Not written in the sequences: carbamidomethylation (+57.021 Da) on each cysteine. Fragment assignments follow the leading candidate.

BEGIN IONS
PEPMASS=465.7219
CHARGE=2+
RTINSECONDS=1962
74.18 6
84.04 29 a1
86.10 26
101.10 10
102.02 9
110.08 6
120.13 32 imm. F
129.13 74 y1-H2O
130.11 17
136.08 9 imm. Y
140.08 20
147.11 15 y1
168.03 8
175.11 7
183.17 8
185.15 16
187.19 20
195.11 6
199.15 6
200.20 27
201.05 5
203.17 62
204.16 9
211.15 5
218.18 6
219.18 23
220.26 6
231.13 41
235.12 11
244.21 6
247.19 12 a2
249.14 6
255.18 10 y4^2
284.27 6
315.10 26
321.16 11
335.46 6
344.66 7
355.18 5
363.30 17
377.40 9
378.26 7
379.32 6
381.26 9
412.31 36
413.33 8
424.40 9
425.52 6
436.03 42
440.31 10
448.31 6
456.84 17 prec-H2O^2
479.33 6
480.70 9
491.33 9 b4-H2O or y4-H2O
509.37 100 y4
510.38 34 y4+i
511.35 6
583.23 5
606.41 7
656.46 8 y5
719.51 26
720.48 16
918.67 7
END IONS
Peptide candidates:
  [Gln->pyro-Glu]-QYFSQFK, medium, 75%
Precursor neutral mass: 929.429 Da

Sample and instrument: Cleavage enzyme: trypsin. The mass spectrometer was Orbitrap Eclipse. Expect fragment mass errors of up to 0.5 m/z.